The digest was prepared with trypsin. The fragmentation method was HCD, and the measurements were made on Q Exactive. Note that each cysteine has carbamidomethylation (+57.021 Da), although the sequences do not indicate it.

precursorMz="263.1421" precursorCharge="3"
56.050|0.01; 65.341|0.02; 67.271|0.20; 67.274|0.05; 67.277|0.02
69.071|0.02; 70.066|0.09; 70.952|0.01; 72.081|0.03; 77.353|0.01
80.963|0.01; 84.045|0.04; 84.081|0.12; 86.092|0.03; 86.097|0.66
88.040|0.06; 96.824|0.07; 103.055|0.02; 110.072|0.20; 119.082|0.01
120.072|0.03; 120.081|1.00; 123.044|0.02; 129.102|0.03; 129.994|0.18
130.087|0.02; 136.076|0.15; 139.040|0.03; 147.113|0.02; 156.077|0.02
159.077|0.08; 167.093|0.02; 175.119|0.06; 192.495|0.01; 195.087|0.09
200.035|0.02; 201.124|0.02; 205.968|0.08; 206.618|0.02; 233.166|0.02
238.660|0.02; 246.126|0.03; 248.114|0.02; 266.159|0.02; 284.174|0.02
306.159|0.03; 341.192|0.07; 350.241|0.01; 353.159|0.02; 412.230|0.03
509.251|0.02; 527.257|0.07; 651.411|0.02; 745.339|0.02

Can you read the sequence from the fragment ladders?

The precursor's neutral mass is 786.404 Da, given m/z 263.1421 and charge 3+.

y ions in order from the C-terminus, measured from water plus a proton (19.018):
y1 147.113: +128.095 = K
y2 284.174: +137.061 = H
y3 341.192: +57.018 = G
y4 412.230: +71.038 = A
y5 527.257: +115.027 = D
Interval from the last y ion to the full peptide (MH+): 260.15 = maybe F + L/I; order not shown

Together the steps give [260.15]DAGHK, with each open stretch written as its mass.

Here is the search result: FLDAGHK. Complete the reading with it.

FL weighs 260.152, for the gap of 260.15.
The peptide's calculated mass is 786.402 Da.

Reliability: 98%
Explained peaks: 84.08 is imm. K-NH3, 86.10 is imm. L/I, 88.04 is imm. D, 110.07 is imm. H, 120.08 is imm. F, 129.10 is y1-H2O+, 130.09 is y1-NH3+, 147.11 is y1+, 167.09 is internal-GH-CO, 195.09 is internal-GH, 206.62 is y4++, 233.17 is a2+, 266.16 is y2-H2O+, 284.17 is y2+, 341.19 is y3+, 412.23 is y4+, 509.25 is y5-H2O+, 527.26 is y5+